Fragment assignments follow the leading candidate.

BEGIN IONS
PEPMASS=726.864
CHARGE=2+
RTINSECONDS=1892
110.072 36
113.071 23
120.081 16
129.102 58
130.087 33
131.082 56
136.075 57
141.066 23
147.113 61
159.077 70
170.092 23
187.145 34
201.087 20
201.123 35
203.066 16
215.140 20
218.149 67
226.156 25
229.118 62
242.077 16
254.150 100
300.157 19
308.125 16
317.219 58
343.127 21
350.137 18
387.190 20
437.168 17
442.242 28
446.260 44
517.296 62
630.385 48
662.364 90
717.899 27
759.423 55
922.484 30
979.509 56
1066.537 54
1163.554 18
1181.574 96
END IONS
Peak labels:
147.113 y1
218.149 y2
317.219 y3
446.260 y4
517.296 y5
630.385 y6
759.423 y7
922.484 y8
979.509 y9
1066.537 y10
1181.574 y11
159.077 b2
387.190 b4
129.102 y1-H2O
130.087 y1-NH3
201.123 y2-NH3
1163.554 y11-H2O
141.066 b2-H2O
254.150 b3-H2O
131.082 a2
187.145 internal-TI-CO
201.087 internal-AE
203.066 internal-DS
215.140 internal-TI
229.118 internal-ID
300.157 internal-AEV
308.125 internal-SGY
350.137 internal-GYE
437.168 internal-SGYE
136.075 immonium Y
Peptide matches:
#1 GTIDSGYEIAEVAK [0.99]
Modifications: none; Monoisotopic mass: 1451.7144 Da; Source protein: chitinase (LOC106577510, A0A1S3N6L1); Protein positions: 189-202; Organism: Salmo salar; Measured neutral mass: 1451.713 Da

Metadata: Source organism: Salmo salar. The sample: material: blood serum. Proteins were cut into peptides with trypsin. Instrument and fragmentation method: Q Exactive, HCD.